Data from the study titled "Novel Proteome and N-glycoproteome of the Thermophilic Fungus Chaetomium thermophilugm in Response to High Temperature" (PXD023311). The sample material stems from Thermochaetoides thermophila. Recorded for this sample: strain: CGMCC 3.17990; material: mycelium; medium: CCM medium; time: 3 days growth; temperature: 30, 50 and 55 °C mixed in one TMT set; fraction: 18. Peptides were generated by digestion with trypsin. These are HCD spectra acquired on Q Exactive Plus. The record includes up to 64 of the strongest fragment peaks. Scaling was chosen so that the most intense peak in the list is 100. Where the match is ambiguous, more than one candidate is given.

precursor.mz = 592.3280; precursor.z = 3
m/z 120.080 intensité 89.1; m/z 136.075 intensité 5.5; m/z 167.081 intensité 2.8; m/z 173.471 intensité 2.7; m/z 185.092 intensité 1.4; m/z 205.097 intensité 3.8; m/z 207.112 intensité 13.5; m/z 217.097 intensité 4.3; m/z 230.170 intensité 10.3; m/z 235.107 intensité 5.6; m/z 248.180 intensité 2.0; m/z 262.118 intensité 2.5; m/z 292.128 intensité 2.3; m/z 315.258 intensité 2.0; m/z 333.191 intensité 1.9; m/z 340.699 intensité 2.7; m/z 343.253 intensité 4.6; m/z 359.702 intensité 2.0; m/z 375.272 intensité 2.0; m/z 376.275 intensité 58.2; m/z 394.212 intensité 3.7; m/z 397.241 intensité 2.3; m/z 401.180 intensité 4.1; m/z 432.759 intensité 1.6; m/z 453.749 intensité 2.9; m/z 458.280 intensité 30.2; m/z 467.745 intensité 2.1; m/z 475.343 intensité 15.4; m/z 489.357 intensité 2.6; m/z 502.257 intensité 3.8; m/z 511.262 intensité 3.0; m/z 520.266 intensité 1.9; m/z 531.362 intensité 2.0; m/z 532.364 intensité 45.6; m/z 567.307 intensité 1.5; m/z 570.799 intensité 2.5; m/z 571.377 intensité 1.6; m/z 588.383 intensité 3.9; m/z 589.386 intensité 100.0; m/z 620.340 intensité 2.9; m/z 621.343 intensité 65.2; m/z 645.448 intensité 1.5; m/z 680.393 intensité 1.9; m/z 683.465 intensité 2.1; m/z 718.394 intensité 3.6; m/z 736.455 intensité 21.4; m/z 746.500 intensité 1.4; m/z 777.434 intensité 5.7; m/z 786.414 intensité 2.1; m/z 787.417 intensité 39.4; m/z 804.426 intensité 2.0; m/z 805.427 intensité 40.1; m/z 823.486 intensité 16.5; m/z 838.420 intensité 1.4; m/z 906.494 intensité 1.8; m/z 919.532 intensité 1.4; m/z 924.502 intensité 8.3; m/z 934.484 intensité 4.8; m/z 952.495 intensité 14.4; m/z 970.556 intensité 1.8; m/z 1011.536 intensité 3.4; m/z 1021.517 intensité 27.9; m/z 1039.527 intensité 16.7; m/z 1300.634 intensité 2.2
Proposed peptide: (tmt)-IDYPSFSFGGVK(tmt)
Confidence in the match: 99%
Mods: a TMT 6/10/11-plex tag on the N-terminus and a TMT 6/10/11-plex tag on K12
Elemental formula: C79[13C]8H129N15[15N]2O22
Calculated monoisotopic mass: 1773.9707 Da
Intensity explained: 91%
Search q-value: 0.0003
Precursor neutral mass: 1773.962 Da
Residues whose order the peaks leave open: none
Ions assigned:
m/z 120.080 intensité 89.1 <immonium F>; m/z 136.075 intensité 5.5 <immonium Y>; m/z 167.081 intensité 2.8 <int PS-H2O>; m/z 173.471 intensité 2.7 <unassigned>; m/z 185.092 intensité 1.4 <int PS>; m/z 205.097 intensité 3.8 <int FG>; m/z 207.112 intensité 13.5 <int SF-CO>; m/z 217.097 intensité 4.3 <int SF-H2O>; m/z 230.170 intensité 10.3 <intact tag>; m/z 235.107 intensité 5.6 <int SF>; m/z 248.180 intensité 2.0 <unassigned>; m/z 262.118 intensité 2.5 <int FGG>; m/z 292.128 intensité 2.3 <int SFG>; m/z 315.258 intensité 2.0 <a1>; m/z 333.191 intensité 1.9 <unassigned>; m/z 340.699 intensité 2.7 <unassigned>; m/z 343.253 intensité 4.6 <b1>; m/z 359.702 intensité 2.0 <unassigned>; m/z 375.272 intensité 2.0 <unassigned>; m/z 376.275 intensité 58.2 <y1>; m/z 394.212 intensité 3.7 <unassigned>; m/z 397.241 intensité 2.3 <unassigned>; m/z 401.180 intensité 4.1 <unassigned>; m/z 432.759 intensité 1.6 <unassigned>; m/z 453.749 intensité 2.9 <unassigned>; m/z 458.280 intensité 30.2 <b2>; m/z 467.745 intensité 2.1 <unassigned>; m/z 475.343 intensité 15.4 <y2>; m/z 489.357 intensité 2.6 <unassigned>; m/z 502.257 intensité 3.8 <unassigned>; m/z 511.262 intensité 3.0 <unassigned>; m/z 520.266 intensité 1.9 <unassigned>; m/z 531.362 intensité 2.0 <unassigned>; m/z 532.364 intensité 45.6 <y3>; m/z 567.307 intensité 1.5 <unassigned>; m/z 570.799 intensité 2.5 <unassigned>; m/z 571.377 intensité 1.6 <y4-H2O>; m/z 588.383 intensité 3.9 <unassigned>; m/z 589.386 intensité 100.0 <y4>; m/z 620.340 intensité 2.9 <unassigned>; m/z 621.343 intensité 65.2 <b3>; m/z 645.448 intensité 1.5 <unassigned>; m/z 680.393 intensité 1.9 <unassigned>; m/z 683.465 intensité 2.1 <unassigned>; m/z 718.394 intensité 3.6 <b4>; m/z 736.455 intensité 21.4 <y5>; m/z 746.500 intensité 1.4 <unassigned>; m/z 777.434 intensité 5.7 <a5>; m/z 786.414 intensité 2.1 <unassigned>; m/z 787.417 intensité 39.4 <b5-H2O>; m/z 804.426 intensité 2.0 <unassigned>; m/z 805.427 intensité 40.1 <b5>; m/z 823.486 intensité 16.5 <y6>; m/z 838.420 intensité 1.4 <unassigned>; m/z 906.494 intensité 1.8 <unassigned>; m/z 919.532 intensité 1.4 <unassigned>; m/z 924.502 intensité 8.3 <a6>; m/z 934.484 intensité 4.8 <b6-H2O>; m/z 952.495 intensité 14.4 <b6>; m/z 970.556 intensité 1.8 <y7>; m/z 1011.536 intensité 3.4 <a7>; m/z 1021.517 intensité 27.9 <b7-H2O>; m/z 1039.527 intensité 16.7 <b7>; m/z 1300.634 intensité 2.2 <b10>